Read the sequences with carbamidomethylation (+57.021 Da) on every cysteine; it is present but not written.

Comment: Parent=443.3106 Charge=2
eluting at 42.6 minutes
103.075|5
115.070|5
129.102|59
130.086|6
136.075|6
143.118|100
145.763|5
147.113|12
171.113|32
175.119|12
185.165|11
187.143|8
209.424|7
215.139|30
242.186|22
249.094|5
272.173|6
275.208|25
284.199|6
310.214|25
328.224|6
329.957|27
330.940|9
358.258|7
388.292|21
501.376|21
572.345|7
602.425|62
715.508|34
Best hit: GLLTILKK [almost certain]
Formula: C42H80N10O10; Precursor mass error: +0.9 ppm; Intensity explained: 82%; Cleavages seen: 6 of 7; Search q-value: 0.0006; Organism: Homo sapiens; Order taken from the database: G1-L2
Marked peaks:
103.075|5 [unknown]
115.070|5 [unknown]
129.102|59 [y1-H2O]
130.086|6 [y1-NH3]
136.075|6 [unknown]
143.118|100 [a2]
145.763|5 [unknown]
147.113|12 [y1]
171.113|32 [b2]
175.119|12 [unknown]
185.165|11 [unknown]
187.143|8 [int(LT-CO)]
209.424|7 [unknown]
215.139|30 [int(LT)]
242.186|22 [int(LK)]
249.094|5 [unknown]
272.173|6 [unknown]
275.208|25 [y2]
284.199|6 [b3]
310.214|25 [int(LLT-H2O)]
328.224|6 [int(LLT)]
329.957|27 [unknown]
330.940|9 [unknown]
358.258|7 [y6 2+]
388.292|21 [y3]
501.376|21 [y4]
572.345|7 [unknown]
602.425|62 [y5]
715.508|34 [y6]

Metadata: Organism: Homo sapiens. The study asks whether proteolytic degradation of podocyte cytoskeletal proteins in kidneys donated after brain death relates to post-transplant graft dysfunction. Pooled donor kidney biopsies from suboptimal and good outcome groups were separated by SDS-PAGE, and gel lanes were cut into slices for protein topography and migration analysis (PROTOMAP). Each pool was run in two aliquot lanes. Recorded for this sample: run type: fraction series; material: kidney cortex biopsy, pooled; fraction: gel slice 20. The digestion used trypsin. Measured on Q Exactive HF.